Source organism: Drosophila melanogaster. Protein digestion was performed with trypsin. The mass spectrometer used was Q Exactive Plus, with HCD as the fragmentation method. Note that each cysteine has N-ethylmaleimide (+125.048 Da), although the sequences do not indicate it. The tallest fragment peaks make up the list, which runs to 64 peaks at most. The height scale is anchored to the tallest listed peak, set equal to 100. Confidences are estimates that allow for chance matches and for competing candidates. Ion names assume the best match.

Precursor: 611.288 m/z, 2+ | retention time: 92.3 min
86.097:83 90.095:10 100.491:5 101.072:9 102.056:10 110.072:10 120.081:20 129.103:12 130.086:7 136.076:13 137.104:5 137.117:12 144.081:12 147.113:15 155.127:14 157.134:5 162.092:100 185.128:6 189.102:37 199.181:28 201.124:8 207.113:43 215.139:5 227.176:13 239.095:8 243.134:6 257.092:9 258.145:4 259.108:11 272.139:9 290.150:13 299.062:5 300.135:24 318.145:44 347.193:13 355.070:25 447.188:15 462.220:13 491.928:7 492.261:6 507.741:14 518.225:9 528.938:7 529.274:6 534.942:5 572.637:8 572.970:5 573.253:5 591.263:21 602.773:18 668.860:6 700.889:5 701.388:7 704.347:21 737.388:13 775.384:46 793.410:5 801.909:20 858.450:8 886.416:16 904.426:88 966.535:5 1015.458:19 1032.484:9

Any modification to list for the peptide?
Yes. To report: acetylation on the N-terminus.

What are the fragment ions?
147.113: y1 +K, 347.193: y3 +AE, 462.220: y4 +D, 591.263: y5 +E, 704.347: y6 +L, 775.384: y7 +A, 904.426: y8 +E, 1032.484: y9 +Q, 318.145: b2 +[Acetyl]-FQ, 447.188: b3 +E, 518.225: b4 +A, 129.103: y1-H2O, 130.086: y1-NH3, 258.145: y2-H2O, 573.253: y5-H2O, 886.416: y8-H2O, 1015.458: y9-NH3, 507.741: y9-H2O^2+, 300.135: b2-H2O, 162.092: a1, 290.150: a2, 602.773: p-NH3^2+, 157.134: int. AL-CO, 185.128: int. AL, 215.139: int. LE-CO, 243.134: int. LE, 86.097: imm(L/I), 101.072: imm(Q), 102.056: imm(E), 120.081: imm(F)

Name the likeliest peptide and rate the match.
[Acetyl]-FQEALEDAEK
Probability: 85%

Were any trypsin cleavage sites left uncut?
Zero.